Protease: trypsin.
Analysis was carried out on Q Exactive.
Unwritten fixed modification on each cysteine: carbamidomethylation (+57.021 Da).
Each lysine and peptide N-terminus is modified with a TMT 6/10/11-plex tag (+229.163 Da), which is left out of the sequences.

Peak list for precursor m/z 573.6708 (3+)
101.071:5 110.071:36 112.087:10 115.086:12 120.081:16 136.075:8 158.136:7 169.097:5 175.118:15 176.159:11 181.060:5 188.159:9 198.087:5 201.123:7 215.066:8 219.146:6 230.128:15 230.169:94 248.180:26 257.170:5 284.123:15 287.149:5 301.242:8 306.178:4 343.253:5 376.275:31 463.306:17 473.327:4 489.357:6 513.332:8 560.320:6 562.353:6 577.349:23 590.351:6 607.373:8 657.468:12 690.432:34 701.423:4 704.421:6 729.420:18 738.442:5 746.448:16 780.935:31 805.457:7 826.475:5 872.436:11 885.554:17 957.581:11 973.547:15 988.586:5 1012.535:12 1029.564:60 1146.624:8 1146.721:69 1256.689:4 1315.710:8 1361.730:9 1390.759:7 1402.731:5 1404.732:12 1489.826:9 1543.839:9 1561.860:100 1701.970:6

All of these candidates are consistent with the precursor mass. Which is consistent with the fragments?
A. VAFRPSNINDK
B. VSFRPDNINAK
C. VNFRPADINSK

Option C: VNFRPADINSK.

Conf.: 0.99
Assignments: 112.087: imm R-17, 120.081: imm F, 230.169: intact tag, 284.123: internal PAD, 301.242: a(1), 376.275: y(1), 463.306: y(2), 560.320: y(3)-17, 562.353: a(3), 577.349: y(3), 590.351: b(3), 690.432: y(4), 729.420: b(4)-17, 746.448: b(4), 805.457: y(5), 826.475: b(5)-17, 973.547: y(7), 1012.535: b(7)-17, 1029.564: b(7), 1256.689: b(9), 1390.759: y(10)